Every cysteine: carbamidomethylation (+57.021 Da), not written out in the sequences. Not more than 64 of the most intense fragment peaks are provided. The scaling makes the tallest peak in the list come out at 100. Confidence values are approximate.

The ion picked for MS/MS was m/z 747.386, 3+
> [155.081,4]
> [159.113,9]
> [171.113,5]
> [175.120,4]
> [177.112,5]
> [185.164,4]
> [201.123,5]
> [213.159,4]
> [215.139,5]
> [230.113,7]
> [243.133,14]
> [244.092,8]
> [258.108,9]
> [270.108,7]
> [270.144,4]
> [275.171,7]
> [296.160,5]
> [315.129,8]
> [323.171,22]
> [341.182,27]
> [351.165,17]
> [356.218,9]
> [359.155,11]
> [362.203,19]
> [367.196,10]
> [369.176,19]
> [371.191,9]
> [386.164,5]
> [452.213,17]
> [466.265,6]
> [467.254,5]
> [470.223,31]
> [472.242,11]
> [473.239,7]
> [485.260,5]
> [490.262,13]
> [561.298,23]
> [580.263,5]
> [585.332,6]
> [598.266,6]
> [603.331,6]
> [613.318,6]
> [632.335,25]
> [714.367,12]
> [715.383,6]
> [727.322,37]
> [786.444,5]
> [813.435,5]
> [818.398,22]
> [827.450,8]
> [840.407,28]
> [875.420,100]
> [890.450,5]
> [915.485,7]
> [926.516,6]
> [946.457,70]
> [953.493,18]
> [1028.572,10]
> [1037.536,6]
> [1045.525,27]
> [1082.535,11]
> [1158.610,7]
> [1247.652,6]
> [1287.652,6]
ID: [-17.0265]-QASVTQELLEIVAGADAAQSGAK, probability 99%
PTMs: cyclisation to pyroglutamate on the N-terminus | Chemical formula: C95H158N26O36 | Theoretical neutral mass: 2239.1332 Da | Cleavages seen: 16 of 22 | Species: Ectocarpus siliculosus | Stretches of unproven order: Q1-S3, Q6-E7, A15-D16, G21-K23
Peak identities: 155.081 is a(2), 171.113 is internal VA, 185.164 is internal IV-CO, 201.123 is y(2)-NH3, 213.159 is internal IV, 215.139 is internal EL-CO, 230.113 is internal TQ, 243.133 is internal EL, 244.092 is internal GAD, 258.108 is internal QE, 270.108 is b(3), 275.171 is y(3), 315.129 is internal AGAD, 341.182 is a(4), 351.165 is b(4)-H2O, 356.218 is internal ELL, 359.155 is internal TQE, 362.203 is y(4), 369.176 is b(4), 371.191 is internal QEL, 386.164 is internal DAAQ, 452.213 is b(5)-H2O, 470.223 is b(5), 472.242 is internal TQEL, 473.239 is y(5)-NH3, 485.260 is internal ELLE, 490.262 is y(5), 561.298 is y(6), 632.335 is y(7), 727.322 is b(7), 818.398 is y(9), 840.407 is b(8), 875.420 is y(10), 946.457 is y(11), 953.493 is b(9), 1045.525 is y(12), 1082.535 is b(10), 1158.610 is y(13), 1287.652 is y(14)

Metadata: Species: Ectocarpus siliculosus. Recorded for this sample: strain: Ec32; material: histones from isolated nuclei; extract: acid-extracted histones, SDS-PAGE gel band, protease digest. Protein cleavage by trypsin. Instrument: Q Exactive HF-X (fragmentation by HCD).